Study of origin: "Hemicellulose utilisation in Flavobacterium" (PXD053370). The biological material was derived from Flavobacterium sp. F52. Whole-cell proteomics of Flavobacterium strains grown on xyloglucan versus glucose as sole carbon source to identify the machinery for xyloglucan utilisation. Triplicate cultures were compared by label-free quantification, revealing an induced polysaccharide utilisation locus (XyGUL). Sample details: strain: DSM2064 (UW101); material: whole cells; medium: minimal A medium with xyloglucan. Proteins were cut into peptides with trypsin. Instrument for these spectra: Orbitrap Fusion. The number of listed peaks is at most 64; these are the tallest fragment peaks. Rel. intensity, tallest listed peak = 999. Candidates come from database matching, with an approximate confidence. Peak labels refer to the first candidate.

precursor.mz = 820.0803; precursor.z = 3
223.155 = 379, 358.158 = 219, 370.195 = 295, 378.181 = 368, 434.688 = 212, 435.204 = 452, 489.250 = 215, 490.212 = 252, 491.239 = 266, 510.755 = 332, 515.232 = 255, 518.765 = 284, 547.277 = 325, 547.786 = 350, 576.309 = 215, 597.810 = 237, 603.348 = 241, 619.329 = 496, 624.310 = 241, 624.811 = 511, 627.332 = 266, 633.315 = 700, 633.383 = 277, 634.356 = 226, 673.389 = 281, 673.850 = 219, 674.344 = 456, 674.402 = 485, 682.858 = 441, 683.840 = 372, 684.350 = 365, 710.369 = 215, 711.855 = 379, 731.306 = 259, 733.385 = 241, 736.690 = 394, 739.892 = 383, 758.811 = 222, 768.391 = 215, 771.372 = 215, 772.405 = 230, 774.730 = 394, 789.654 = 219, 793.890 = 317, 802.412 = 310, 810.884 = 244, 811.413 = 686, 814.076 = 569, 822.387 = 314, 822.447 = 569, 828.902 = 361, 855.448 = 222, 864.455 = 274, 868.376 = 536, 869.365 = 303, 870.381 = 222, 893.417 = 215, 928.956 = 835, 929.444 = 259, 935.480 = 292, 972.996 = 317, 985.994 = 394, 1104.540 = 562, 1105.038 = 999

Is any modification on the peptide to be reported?
Yes, record carbamidomethylation on C20.

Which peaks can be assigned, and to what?
1105.038 y20++ iso1, 928.956 y17++, 633.315 b12++, 814.076 parent-H2O+++, 1104.540 y20++, 868.376 y7, 674.344 y12-H2O++, 682.858 b13++, 223.155 a2, 711.855 y13++, 378.181 y3, 828.902 y15++, 547.277 b10++, 802.412 b7, 370.195 b3-H2O, 518.765 b9++, 673.389 b6, 864.455 b16++, 491.239 y8++, 731.306 y6, 515.232 y4, 624.310 b12-H2O++, 855.448 b8-H2O, 673.850 b13-H2O++, 489.250 b4, 893.417 y16++, 434.688 y7++

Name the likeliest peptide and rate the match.
HIHTLAEAYGATVILHTDHC(+57.02)AK 0.99

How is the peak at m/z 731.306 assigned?
You are looking at y6 at m/z 731.306, which corresponds to the last 6 residues (TDHCAK), charge 1+.

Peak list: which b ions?
b4, b6, b7, b9, b10, b12, b13 and b16.

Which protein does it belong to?
Fructose-bisphosphate aldolase (EJB19_10340, A0AA94F0Q1, Flavobacterium columnare), residues 89 to 110 (not unique: other genes encoding it, 4).

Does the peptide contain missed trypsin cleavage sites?
None were missed.